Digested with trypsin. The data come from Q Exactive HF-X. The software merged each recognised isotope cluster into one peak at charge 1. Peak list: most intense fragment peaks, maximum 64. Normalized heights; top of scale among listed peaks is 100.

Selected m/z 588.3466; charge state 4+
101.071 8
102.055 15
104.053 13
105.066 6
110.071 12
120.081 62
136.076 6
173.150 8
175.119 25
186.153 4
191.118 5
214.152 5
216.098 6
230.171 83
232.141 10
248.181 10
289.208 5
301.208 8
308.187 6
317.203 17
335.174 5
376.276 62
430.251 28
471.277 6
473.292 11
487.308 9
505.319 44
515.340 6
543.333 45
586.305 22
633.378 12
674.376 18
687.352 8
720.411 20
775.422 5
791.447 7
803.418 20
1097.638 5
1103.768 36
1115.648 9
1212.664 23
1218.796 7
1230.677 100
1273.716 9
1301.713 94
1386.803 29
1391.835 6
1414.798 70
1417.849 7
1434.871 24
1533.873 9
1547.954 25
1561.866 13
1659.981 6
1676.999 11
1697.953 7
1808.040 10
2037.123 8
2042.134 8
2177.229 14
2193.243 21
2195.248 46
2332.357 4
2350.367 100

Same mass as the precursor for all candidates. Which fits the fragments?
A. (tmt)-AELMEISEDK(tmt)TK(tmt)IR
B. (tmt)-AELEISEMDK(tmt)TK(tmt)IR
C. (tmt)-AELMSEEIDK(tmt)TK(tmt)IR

Candidate A, (tmt)-AELMEISEDK(tmt)TK(tmt)IR.

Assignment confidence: very high
Labelled peaks:
prec: 2350.367
intact tag: 230.171
b3: 543.333
y5: 1103.768
b2: 430.251
y1: 175.119
y9: 1547.954
y8: 1434.871
b5: 803.418
b4: 674.376
E immonium: 102.055
M immonium: 104.053
y10: 1676.999
y11: 1808.040
b1: 301.208
y8-NH3: 1417.849
y6: 1218.796
a3: 515.340
y10-NH3: 1659.981
a5: 775.422